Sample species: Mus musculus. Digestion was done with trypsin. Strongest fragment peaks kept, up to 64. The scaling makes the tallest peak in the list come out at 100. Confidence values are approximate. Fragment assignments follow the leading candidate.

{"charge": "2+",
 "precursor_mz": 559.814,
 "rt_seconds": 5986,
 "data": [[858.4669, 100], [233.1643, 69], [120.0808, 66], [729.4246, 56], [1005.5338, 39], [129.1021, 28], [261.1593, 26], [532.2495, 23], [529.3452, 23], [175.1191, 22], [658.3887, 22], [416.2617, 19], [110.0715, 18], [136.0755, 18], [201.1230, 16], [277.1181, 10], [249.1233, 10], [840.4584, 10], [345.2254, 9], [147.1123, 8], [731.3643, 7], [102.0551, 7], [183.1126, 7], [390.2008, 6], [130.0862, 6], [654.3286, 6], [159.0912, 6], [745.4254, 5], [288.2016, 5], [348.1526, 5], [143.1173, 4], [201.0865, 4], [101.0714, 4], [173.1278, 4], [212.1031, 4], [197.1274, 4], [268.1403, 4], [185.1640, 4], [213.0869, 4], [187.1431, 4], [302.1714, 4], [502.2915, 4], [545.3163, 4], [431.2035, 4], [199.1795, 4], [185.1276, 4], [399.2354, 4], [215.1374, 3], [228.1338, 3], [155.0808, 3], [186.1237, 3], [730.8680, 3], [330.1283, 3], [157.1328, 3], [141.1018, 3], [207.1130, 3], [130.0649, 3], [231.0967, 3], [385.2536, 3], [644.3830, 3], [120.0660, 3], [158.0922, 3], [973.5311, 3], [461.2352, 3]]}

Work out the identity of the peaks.
* 175.1191 = y1 +R
* 288.2016 = y2 +L
* 345.2254 = y3 +G
* 416.2617 = y4 +A
* 529.3452 = y5 +I
* 658.3887 = y6 +Q[+0.9840]
* 729.4246 = y7 +A
* 858.4669 = y8 +E
* 1005.5338 = y9 +F
* 261.1593 = b2 +IF
* 390.2008 = b3 +E
* 461.2352 = b4 +A
* 158.0922 = y1-NH3
* 399.2354 = y4-NH3
* 840.4584 = y8-H2O
* 233.1643 = a2
* 157.1328 = internal IA-CO
* 185.1276 = internal IA
* 201.0865 = internal EA
* 249.1233 = internal FE-CO
* 277.1181 = internal FE
* 330.1283 = internal EAQ[+0.9840]
* 348.1526 = internal FEA
* 102.0551 = immonium E
* 120.0808 = immonium F

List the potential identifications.
IFEAQ[+0.9840]IAGLR - 99%

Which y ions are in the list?
y1, y2, y3, y4, y5, y6, y7, y8 and y9.

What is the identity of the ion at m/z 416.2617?
At m/z 416.2617: y4, corresponding to the last 4 residues (AGLR), charge 1+.

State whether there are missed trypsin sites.
It has none.

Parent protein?
Keratin, type II cytoskeletal 7 (Krt7, Q9DCV7), residues 134 to 143.